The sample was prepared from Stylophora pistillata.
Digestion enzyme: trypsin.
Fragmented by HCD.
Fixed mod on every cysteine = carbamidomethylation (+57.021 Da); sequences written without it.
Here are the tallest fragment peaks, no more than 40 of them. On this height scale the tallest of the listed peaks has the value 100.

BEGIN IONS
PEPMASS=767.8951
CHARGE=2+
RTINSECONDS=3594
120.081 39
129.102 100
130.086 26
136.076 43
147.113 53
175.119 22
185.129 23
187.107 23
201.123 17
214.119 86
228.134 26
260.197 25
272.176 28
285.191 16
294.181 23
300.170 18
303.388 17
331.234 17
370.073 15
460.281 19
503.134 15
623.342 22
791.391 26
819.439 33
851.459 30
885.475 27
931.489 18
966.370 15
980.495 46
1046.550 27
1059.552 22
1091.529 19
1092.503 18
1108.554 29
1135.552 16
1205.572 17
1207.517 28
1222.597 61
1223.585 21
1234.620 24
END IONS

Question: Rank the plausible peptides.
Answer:
1. GGVVNQEDLYEALK (0.99)

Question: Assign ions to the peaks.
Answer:
* 129.102 = y1-H2O
* 214.119 = b3
* 1222.597 = y10
* 147.113 = y1
* 980.495 = y8
* 136.076 = immonium Y
* 851.459 = y7
* 1108.554 = y9
* 130.086 = y1-NH3
* 260.197 = y2
* 185.129 = int(AL)
* 623.342 = y5
* 460.281 = y4
* 1091.529 = y9-NH3
* 1205.572 = y10-NH3
* 331.234 = y3

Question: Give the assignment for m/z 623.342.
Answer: The peak at m/z 623.342 is y5: the last 5 residues (YEALK), charge 1+.

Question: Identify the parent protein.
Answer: Glyoxylate reductase/hydroxypyruvate reductase (Grhpr, A0A2B4SZZ6), residues 275 to 288.